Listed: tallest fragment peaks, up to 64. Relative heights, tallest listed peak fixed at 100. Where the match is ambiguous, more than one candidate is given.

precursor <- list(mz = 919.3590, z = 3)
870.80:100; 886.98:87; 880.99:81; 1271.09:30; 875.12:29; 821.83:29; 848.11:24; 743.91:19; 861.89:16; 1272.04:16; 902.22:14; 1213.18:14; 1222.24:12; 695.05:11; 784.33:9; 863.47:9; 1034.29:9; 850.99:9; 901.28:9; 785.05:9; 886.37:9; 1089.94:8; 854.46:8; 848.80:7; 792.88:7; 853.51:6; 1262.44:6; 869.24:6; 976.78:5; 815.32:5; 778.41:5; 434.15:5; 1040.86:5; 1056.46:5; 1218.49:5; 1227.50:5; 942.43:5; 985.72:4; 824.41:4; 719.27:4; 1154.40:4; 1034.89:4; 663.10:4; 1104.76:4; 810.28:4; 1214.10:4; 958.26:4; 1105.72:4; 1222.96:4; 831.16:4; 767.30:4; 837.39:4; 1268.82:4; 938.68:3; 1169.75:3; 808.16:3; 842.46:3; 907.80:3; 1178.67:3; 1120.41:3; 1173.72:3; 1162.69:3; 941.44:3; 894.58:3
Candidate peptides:
1) SQSEEQS[Phospho]EAS[Phospho]SEHLEQFTQSAEK - low, 60%
2) SQSEEQS[Phospho]EASS[Phospho]EHLEQFTQSAEK - very low, 20%
3) SQS[Phospho]EEQSEAS[Phospho]SEHLEQFTQSAEK - very low, 5%
Observed mass: 2755.055 Da
Peaks accounted for (best match):
y4	434.15
y7	810.28
y14²⁺	850.99
y15²⁺	886.37
y17²⁺	1034.29
y20²⁺	1227.50
y21²⁺	1271.09
b9	1056.46
y16-H3PO4²⁺	902.22
y20-H3PO4²⁺	1178.67
y21-H3PO4²⁺	1222.24
b15-NH3²⁺ or b15-H2O²⁺	901.28
precursor-H3PO4³⁺	886.98

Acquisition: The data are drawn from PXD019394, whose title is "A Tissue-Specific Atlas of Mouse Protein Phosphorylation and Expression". Organism of origin: Mus musculus. Part of a tissue atlas of mouse protein expression and phosphorylation across nine tissues. These runs hold brain protein expression profiled by GeLC-MS, with 12 gel slices, and testis phosphoproteome profiled by SCX fractionation and IMAC enrichment, with 12 fractions each injected twice. Proteins were subjected to digestion with trypsin. Mass spectrometer LTQ Orbitrap, fragmentation CID. Fragment masses are of low resolution, good to about 0.5 m/z.